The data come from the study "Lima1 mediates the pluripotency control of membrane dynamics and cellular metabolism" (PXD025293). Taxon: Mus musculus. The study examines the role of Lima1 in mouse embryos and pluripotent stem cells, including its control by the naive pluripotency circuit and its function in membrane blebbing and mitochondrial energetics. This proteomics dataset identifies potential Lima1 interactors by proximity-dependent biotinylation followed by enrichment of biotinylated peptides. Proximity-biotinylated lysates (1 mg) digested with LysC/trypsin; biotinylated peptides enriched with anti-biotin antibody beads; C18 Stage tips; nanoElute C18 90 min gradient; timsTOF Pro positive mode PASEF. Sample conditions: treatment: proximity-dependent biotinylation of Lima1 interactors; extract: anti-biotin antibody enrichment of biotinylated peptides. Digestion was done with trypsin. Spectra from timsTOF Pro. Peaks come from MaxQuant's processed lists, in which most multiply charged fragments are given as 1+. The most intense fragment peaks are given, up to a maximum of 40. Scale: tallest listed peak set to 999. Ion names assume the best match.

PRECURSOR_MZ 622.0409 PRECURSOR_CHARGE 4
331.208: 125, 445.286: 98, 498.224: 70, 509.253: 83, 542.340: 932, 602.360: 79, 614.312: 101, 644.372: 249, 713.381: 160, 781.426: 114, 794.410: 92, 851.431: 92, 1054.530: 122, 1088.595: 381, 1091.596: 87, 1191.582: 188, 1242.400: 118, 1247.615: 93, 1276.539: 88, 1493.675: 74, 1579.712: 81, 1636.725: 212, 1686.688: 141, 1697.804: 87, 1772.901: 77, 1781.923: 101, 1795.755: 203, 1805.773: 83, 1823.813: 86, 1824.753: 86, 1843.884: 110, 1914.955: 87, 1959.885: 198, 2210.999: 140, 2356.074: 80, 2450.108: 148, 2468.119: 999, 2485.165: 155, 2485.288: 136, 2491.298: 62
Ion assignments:
ion	m/z
y3 +GVR	331.208
y6 +VVD	644.372
y7 +H	781.426
y10 +GSE	1054.530
y11 +H	1191.582
y14^3+ +ADD	498.224
y15 +S	1579.712
y16 +G	1636.725
y18 +HW	1959.885
y17-NH3	1805.773
b4-NH3	509.253
b11-H2O	1276.539
b15-H2O	1686.688
b16-NH3	1824.753
Assignment: QFHLHWGSADDHGSEHVVDGVR
ID confidence: 90%
Formula: C108H153N35O34; Theoretical neutral mass: 2484.1319 Da; Precursor mass error: +1.0 ppm; Matched intensity: 28%; Precursor neutral mass: 2484.134 Da; Residues the ladder does not order: Q1-L4, H5-W6, A9-D11, G13-E15, V17-D19, G20-R22